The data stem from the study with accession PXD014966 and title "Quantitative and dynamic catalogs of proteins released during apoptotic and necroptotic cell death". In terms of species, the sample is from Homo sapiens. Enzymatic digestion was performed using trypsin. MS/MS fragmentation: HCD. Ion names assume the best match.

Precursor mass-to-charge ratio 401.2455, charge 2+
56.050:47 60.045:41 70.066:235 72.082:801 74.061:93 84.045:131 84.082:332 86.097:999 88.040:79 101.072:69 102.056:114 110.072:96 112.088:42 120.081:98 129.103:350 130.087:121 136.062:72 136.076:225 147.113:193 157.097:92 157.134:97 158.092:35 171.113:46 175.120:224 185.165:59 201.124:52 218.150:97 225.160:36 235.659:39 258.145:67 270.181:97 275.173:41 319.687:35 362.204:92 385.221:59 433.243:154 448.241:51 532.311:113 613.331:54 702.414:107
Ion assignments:
147.11,y1
275.17,y2
362.20,y3
433.24,y4
532.31,y5
702.41,y7
157.10,b2
270.18,b3
130.09,y1-NH3
258.15,y2-NH3
129.10,a2
171.11,int. GL
60.05,S immonium
72.08,V immonium
84.05,Q-NH3 immonium
84.08,K-NH3 immonium
86.10,L/I immonium
101.07,Q immonium
Plausible peptides: {"VGLVASQK": 0.99}
Elemental formula: C35H64N10O11; Mass error: +1.1 ppm; Bonds covered: 7 of 7; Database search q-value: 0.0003; Protein's organism: Homo sapiens; Measured neutral mass: 800.476 Da; Residues the ladder does not order: none